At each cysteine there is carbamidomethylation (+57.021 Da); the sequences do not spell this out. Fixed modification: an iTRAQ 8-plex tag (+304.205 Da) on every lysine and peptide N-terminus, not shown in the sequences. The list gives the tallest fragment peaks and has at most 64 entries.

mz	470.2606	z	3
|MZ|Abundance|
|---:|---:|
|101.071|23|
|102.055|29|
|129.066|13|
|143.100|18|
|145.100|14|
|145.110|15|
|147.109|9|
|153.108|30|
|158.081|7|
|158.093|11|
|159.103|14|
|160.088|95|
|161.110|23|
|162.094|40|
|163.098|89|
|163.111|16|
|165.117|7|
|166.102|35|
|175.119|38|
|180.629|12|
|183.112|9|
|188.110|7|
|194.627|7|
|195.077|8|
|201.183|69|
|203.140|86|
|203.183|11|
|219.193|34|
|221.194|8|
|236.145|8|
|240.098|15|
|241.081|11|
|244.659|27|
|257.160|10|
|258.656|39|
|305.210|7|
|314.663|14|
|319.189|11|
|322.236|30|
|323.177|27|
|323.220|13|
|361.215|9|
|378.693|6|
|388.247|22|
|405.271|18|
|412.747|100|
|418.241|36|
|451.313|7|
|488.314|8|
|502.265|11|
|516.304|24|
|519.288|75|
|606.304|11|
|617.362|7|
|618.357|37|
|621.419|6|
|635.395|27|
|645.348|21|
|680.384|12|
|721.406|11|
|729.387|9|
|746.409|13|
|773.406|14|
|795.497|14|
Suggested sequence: TQEQVTGSVR (99%)
Modified residues: only the fixed ones | Share of listed intensity explained: 25% | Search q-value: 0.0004 | From protein: Argininosuccinate synthase (argG, B0JM14) | Organism: Microcystis aeruginosa
Ion assignments: y1+ = 175.12 | y3+ = 361.22 | y4+ = 418.24 | y5+ = 519.29 | y6+ = 618.36 | y7+ = 746.41 | y9++ = 502.27 | y1-NH3+ = 158.09 | y2-NH3+ = 257.16 | y7-NH3+ = 729.39 | b2-H2O+ = 516.30 | b3-H2O+ = 645.35 | b4-H2O+ = 773.41 | immonium Q = 101.07 | immonium E = 102.06 | whole tag = 305.21

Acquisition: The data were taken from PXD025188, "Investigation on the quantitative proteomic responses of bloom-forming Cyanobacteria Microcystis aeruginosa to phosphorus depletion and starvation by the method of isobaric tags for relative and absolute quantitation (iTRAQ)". The sample originates from Microcystis aeruginosa. Recorded for this sample: strain: FACHB-905; material: cells; medium: BG-11 with varied phosphorus; time: 7 days; mixed conditions: phosphorus 5.4 mg/L (2 replicates), 0.054 mg/L (3 replicates), 0 mg/L (3 replicates); fraction: SCX fraction 5. The digesting enzyme was trypsin. Spectra from Q Exactive HF, fragmentation method HCD.